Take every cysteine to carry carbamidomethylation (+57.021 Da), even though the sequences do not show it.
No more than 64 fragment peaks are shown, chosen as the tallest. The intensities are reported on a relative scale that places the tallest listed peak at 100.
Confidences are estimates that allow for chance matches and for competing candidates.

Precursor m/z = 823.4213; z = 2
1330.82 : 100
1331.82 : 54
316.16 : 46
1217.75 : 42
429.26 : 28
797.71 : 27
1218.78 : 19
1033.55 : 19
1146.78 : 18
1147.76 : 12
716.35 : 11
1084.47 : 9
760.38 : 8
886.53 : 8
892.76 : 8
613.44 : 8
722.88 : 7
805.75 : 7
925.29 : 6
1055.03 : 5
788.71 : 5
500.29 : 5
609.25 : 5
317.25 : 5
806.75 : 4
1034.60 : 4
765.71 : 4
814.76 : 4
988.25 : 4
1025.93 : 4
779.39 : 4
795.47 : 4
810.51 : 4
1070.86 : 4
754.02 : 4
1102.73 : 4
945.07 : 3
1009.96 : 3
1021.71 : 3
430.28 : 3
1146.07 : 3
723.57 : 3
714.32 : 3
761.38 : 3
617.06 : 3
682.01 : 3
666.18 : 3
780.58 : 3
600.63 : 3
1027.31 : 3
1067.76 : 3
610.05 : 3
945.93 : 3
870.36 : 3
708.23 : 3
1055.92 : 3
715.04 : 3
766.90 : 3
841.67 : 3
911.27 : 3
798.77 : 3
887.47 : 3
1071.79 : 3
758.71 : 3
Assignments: 429.26 [y4], 500.29 [y5 +A], 613.44 [y6 +L], 760.38 [y7 +F], 886.53 [b8], 1033.55 [b9 +F], 1146.78 [b10 +L], 1217.75 [b11 +A], 1330.82 [b12 +L], 316.16 [y3 or a3], 430.28 [y4 isotope], 761.38 [y7 isotope], 887.47 [b8 isotope], 1034.60 [b9 isotope], 1147.76 [b10 isotope], 1218.78 [b11 isotope], 1331.82 [b12 isotope]
Sequence: LDDVDKEAFLALPEA
Match probability: 99%
Runners-up: none close
Modified residues: none
Formula: C74H116N16O26
Error: +2.1 ppm
Cleavages seen: 5 of 14
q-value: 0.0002
Protein: Glycine cleavage system H-like protein (SAV0324, A0A0H3JT43)
Residues: 96-110
Protein's organism: Staphylococcus aureus
Order taken from the database: L1-A8, P13-A15

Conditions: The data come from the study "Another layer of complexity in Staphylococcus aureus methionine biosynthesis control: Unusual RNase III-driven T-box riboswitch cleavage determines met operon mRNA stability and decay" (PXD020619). Organism of origin: Staphylococcus aureus subsp. aureus str. Newman. Digestion of the proteins employed trypsin. The spectra were recorded with CID fragmentation. Fragment m/z values are accurate only to about 0.5.